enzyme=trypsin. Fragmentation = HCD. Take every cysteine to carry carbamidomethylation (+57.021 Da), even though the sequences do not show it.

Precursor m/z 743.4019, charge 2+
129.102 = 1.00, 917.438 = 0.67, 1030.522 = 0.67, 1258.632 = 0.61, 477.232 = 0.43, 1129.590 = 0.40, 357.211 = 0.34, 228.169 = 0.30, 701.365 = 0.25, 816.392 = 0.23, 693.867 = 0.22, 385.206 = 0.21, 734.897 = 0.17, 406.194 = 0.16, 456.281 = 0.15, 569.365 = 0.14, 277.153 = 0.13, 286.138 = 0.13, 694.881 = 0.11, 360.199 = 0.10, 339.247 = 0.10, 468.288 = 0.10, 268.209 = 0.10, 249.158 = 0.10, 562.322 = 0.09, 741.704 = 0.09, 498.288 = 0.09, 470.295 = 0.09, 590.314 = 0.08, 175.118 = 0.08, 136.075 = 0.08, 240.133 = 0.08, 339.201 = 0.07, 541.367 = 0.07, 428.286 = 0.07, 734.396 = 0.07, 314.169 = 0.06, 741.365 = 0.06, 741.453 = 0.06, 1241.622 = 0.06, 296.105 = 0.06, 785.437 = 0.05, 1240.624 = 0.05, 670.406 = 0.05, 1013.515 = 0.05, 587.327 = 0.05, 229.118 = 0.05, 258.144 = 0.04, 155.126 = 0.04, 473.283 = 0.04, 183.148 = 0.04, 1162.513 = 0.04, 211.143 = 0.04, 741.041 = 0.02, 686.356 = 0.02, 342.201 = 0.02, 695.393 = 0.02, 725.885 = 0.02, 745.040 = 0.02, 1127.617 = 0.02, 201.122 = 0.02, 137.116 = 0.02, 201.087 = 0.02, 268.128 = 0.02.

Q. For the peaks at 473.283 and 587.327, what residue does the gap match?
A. The gap is 114.044, which matches asparagine (N), residue mass 114.043.

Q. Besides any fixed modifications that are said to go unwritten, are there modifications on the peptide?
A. Nope.

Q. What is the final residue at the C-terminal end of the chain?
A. R, that is, arginine.

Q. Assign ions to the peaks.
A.
| m/z | ion |
|---|---|
| 917.438 | y8+ |
| 1030.522 | y9+ |
| 1258.632 | y11+ |
| 1129.590 | y10+ |
| 357.211 | b3+ |
| 228.169 | b2+ |
| 701.365 | y6+ |
| 816.392 | y7+ |
| 693.867 | y12++ |
| 456.281 | b4+ |
| 569.365 | b5+ |
| 360.199 | y3+ |
| 470.295 | internal-KEVL |
| 175.118 | y1+ |
| 240.133 | internal-KE-H2O |
| 339.201 | b3-H2O+ |
| 541.367 | a5+ |
| 428.286 | a4+ |
| 734.396 | precursor-H2O++ |
| 1241.622 | y11-H2O+ iso1 |
| 785.437 | b7+ |
| 1240.624 | y11-H2O+ |
| 670.406 | b6+ |
| 1013.515 | b9+ |
| 587.327 | y5+ |
| 229.118 | internal-EV |
| 258.144 | internal-KE |
| 473.283 | y4+ |
| 211.143 | b2-NH3+ |
| 342.201 | internal-EVL |
| 201.122 | internal-EV-CO |

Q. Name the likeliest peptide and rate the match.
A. VKEVLTDNNLGQR
Certainty: high, 99%

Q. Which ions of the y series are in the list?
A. y1, y3, y4, y5, y6, y7, y8, y9, y10, y11 and y12.

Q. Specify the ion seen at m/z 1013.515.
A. The peak at m/z 1013.515 is the ion b9+, which here means the first 9 residues (VKEVLTDNN), charge 1+.